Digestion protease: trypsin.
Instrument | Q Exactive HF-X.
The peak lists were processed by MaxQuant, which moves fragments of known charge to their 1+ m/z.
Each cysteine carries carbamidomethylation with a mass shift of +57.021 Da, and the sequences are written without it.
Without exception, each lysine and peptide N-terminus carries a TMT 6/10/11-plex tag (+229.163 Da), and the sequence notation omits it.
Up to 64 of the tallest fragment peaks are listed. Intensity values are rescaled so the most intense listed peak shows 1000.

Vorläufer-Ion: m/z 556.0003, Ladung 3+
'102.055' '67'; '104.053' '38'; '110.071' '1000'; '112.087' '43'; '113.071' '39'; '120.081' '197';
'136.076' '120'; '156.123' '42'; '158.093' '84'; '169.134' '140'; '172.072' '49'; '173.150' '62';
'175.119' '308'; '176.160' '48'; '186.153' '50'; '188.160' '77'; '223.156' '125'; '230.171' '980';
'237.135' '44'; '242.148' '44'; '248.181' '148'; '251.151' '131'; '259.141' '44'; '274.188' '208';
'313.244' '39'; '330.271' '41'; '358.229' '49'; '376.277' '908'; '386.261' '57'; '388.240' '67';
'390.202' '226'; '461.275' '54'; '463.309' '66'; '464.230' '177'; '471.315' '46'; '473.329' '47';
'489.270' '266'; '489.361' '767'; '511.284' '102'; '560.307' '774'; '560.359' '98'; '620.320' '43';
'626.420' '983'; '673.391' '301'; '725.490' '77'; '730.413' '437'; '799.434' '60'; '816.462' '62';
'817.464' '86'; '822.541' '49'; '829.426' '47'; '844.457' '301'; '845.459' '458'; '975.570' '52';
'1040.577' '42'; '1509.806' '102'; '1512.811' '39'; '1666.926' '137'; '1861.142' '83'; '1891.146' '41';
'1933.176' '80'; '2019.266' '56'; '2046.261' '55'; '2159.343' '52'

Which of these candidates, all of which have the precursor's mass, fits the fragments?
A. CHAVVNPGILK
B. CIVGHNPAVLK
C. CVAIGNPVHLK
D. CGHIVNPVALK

Option C: CVAIGNPVHLK. Matches (b and y ions) = 3 for A, 3 for B, 12 for C and 3 for D.

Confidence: very strong
Ion assignments: 110.071 = imm(H); 172.072 = int GN; 223.156 = int HL-CO; 230.171 = cleaved tag; 237.135 = int VH; 242.148 = int AIG; 251.151 = int HL; 376.277 = y1; 390.202 = b1; 461.275 = a2; 489.270 = b2; 489.361 = y2; 560.307 = b3; 626.420 = y3; 673.391 = b4; 725.490 = y4; 730.413 = b5; 816.462 = a6; 822.541 = y5; 844.457 = b6; 1040.577 = b8